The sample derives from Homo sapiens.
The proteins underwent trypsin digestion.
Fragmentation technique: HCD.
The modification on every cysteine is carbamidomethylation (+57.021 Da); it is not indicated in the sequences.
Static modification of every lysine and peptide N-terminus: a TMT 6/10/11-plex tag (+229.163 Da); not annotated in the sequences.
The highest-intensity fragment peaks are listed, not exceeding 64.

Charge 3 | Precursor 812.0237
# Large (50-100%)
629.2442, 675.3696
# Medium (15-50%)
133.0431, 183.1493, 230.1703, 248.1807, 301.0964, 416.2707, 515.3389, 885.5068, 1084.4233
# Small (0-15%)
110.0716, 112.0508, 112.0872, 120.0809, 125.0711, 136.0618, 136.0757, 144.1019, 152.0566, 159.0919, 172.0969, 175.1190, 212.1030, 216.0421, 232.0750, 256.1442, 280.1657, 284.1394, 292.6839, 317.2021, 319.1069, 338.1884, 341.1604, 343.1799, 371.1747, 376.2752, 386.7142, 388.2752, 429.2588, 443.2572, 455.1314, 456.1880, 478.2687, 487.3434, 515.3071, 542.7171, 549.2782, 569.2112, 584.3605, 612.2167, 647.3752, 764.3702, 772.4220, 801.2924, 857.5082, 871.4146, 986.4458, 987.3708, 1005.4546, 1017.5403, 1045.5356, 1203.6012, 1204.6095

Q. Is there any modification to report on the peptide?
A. Yes. Present: oxidation on M10 and phosphorylation on Y17.

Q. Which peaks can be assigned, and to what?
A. 175.1190 y1+ +R, 629.2442 y4+ +PNY(+79.97), 801.2924 y6+ +GD, 987.3708 y7+ +W, 1084.4233 y8+ +P, 542.7171 y8++, 317.2021 b1+ +S, 416.2707 b2+ +V, 515.3389 b3+ +V, 675.3696 b4+ +C, 772.4220 b5+ +P, 885.5068 b6+ +I, 1045.5356 b7+ +C, 1203.6012 b9+ +AS, 612.2167 y4-NH3+, 388.2752 a2+, 487.3434 a3+, 647.3752 a4+, 857.5082 a6+, 1017.5403 a7+, 212.1030 int. PN, 232.0750 int. CA, 256.1442 int. PW-CO, 284.1394 int. PW, 301.0964 int. CAS-H2O, 319.1069 int. CAS, 341.1604 int. PWG, 371.1747 int. CPI, 455.1314 int. PNY(+79.97), 456.1880 int. PWGD, 112.0872 Imm-R-NH3, 133.0431 Imm-C(cam), 136.0757 Imm-Y, 159.0919 Imm-W, 216.0421 Imm-Y(ph), 230.1703 intact tag

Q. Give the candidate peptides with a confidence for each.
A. SVVCPICASM(+15.99)PWGDPNY(+79.97)R (prob. 99%)